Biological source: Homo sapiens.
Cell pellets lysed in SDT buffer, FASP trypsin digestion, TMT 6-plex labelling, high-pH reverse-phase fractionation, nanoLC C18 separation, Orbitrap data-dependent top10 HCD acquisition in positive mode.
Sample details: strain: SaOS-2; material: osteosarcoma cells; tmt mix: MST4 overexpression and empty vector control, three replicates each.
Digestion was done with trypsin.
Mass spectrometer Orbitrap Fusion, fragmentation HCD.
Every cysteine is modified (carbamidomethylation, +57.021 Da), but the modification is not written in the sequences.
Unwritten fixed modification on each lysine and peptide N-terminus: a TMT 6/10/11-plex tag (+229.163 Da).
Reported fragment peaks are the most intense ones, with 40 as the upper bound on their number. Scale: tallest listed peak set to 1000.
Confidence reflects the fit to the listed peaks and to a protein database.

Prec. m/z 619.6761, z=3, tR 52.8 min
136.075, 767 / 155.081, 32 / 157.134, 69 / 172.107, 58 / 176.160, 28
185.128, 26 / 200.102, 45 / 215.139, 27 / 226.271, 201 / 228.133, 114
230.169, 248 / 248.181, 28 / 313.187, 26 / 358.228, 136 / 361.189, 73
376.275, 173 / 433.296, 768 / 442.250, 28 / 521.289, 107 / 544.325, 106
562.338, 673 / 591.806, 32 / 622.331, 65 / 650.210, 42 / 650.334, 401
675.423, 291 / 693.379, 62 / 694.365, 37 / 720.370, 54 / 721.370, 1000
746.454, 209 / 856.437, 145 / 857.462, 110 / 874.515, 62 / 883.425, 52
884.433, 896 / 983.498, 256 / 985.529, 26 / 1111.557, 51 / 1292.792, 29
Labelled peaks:
376.275 → y1
433.296 → y2
562.338 → y3
675.423 → y4
746.454 → y5
874.515 → y6
358.228 → b1
521.289 → b2
650.334 → b3
721.370 → b4
884.433 → b5
983.498 → b6
1111.557 → b7
544.325 → y3-H2O
622.331 → a3
693.379 → a4
856.437 → a5
157.134 → int(AL-CO)
172.107 → int(QA-CO)
185.128 → int(AL)
200.102 → int(QA)
228.133 → int(VQ)
313.187 → int(QAL)
136.075 → imm. Y
230.169 → whole tag
Interpretation: QYEAYVQALEGK
Confidence: 0.99
Molecular formula: C79[13C]8H135N17[15N]2O25
Monoisotopic mass: 1856.0086 Da
Precursor error: -1.1 ppm
Intensity explained: 89%
Bond coverage: 11 of 11
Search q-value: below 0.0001
Protein match: Pre-mRNA-splicing regulator WTAP (WTAP, Q15007)
Organism: Homo sapiens
Measured neutral mass: 1856.006 Da